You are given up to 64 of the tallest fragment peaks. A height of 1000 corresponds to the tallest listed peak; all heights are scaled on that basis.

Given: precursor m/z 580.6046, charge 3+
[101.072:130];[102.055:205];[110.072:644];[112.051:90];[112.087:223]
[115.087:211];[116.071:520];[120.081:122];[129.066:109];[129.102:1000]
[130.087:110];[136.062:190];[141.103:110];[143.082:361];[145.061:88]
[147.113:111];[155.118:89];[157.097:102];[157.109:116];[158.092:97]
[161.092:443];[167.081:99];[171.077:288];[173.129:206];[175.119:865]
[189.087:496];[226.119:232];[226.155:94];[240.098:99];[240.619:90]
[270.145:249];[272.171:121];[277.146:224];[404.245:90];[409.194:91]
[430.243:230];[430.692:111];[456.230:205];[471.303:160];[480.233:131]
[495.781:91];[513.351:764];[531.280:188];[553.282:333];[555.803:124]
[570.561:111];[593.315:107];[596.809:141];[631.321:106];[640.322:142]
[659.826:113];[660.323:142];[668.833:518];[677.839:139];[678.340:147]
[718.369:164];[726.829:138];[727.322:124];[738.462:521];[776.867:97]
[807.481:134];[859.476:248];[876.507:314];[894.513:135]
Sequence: unassigned
Neutral mass: 1738.792 Da

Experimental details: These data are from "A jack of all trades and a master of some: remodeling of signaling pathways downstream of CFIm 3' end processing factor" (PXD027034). The sample comes from Homo sapiens. The study examines the signalling pathways downstream of the mammalian 3' end processing factor CFIm. Human cell lines with siRNA knockdown or stable overexpression of CFIm25 (NUDT21) or CFIm68 (CPSF6) were profiled by multi-omics, including TMT-labelled proteome and phosphoproteome analysis. These runs are phosphopeptide-enriched TMT pools that each combine several conditions. The sample: material: cultured cells (cell line). Mass spectrometer: Q Exactive HF.